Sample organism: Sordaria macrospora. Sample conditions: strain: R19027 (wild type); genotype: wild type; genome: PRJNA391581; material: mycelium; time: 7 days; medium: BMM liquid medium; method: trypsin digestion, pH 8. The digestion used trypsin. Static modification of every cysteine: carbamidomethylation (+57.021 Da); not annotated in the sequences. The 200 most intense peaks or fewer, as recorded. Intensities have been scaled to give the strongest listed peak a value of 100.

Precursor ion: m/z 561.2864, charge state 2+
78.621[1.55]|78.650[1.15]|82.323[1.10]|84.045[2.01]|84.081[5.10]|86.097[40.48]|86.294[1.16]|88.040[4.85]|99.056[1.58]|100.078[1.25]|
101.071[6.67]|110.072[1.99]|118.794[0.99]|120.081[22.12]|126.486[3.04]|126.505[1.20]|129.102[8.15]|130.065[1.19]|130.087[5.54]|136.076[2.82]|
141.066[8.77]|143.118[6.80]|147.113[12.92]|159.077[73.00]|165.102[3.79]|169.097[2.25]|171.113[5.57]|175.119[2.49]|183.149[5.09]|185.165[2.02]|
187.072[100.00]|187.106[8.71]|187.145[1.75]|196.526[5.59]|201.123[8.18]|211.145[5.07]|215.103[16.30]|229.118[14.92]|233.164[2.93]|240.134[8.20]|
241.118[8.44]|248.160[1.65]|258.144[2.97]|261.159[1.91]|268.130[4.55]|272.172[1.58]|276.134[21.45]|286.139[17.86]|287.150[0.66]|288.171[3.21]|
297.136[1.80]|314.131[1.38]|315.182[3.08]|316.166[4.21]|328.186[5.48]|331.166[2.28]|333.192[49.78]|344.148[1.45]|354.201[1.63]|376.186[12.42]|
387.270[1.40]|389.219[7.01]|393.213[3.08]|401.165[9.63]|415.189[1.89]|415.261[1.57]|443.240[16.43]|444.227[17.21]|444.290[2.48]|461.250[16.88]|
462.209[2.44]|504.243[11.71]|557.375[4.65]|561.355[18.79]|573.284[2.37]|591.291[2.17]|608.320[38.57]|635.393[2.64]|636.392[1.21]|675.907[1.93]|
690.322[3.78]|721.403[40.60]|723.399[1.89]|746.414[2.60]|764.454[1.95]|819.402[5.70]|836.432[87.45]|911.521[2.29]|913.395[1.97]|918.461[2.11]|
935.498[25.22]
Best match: DAVDLFQWK (99%)
Mods: none
Formula: C53H76N12O15
Monoisotopic mass: 1120.5553 Da
Precursor mass error: +2.6 ppm
Share of listed intensity explained: 83%
Bonds covered: 7 of 8
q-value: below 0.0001
Species: Sordaria macrospora
Observed mass: 1120.558 Da
Peak annotations:
84.045 immonium Q-NH3
84.081 immonium K-NH3
86.097 immonium L/I
88.040 a1
101.071 immonium Q
120.081 immonium F
129.102 y1-H2O
130.087 y1-NH3
143.118 internal AV-CO
147.113 y1
159.077 a2
171.113 internal AV
187.072 b2
187.106 internal VD-CO
201.123 internal DL-CO
215.103 internal VD
229.118 internal DL
233.164 internal LF-CO
258.144 a3
261.159 internal LF
268.130 b3-H2O
276.134 internal FQ
286.139 b3
315.182 y2-H2O
316.166 y2-NH3
328.186 internal VDL
333.192 y2
376.186 internal DLF
389.219 internal LFQ
401.165 b4
443.240 y3-H2O
444.227 y3-NH3
461.250 y3
504.243 internal DLFQ
591.291 y4-NH3
608.320 y4
721.403 y5
819.402 y6-NH3
836.432 y6
935.498 y7